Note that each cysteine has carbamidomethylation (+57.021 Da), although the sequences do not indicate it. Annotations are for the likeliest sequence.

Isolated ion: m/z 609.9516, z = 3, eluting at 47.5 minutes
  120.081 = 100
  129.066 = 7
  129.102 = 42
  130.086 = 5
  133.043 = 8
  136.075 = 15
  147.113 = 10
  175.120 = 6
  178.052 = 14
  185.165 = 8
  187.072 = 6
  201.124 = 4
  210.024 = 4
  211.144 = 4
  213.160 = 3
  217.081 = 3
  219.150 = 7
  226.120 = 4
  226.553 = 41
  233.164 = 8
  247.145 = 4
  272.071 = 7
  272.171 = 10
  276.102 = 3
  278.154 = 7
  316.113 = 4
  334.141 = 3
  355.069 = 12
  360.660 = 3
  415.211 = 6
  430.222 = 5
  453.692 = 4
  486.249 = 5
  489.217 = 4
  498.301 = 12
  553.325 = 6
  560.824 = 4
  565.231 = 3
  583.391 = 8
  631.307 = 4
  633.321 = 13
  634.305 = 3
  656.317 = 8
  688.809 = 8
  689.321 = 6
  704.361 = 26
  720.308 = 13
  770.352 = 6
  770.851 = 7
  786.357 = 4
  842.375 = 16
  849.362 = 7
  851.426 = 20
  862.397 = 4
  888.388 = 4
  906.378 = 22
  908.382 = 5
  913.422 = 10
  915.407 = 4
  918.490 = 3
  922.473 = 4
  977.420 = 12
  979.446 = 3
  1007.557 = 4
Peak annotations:
120.081: immonium F
129.102: y1-H2O
704.361: b6
906.378: y8
851.426: b7
720.308: y6
633.321: b5
977.420: y9
913.422: y9-CH4SO
147.113: y1
656.317: y6-CH4SO
129.066: int AG
849.362: y7
278.154: y2
187.072: int DA
415.211: y3
130.086: y1-NH3
486.249: y4
489.217: y9++
316.113: int EDA
922.473: b8
453.692: y8++
888.388: y8-H2O
360.660: y6++
217.081: int ES
334.141: int DAF
Peptide matches:
* KFLEDAFAGESM[Oxidation]AHMK [very strong]
PTMs: oxidation on M12
Elemental formula: C80H122N20O25S2
Mass error: -0.1 ppm
Cleavages seen: 10 of 15
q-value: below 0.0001
Protein's organism: Fervidobacterium pennivorans
Observed mass: 1826.833 Da
Residues the ladder does not order: K1-D5, S11-M12

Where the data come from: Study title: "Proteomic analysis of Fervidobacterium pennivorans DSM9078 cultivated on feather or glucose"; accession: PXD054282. Sample from Fervidobacterium pennivorans DSM 9078. Sample conditions: strain: DSM 9078; genome: CP003260. The peptides result from digestion with trypsin. Acquisition was done on Orbitrap Exploris 480.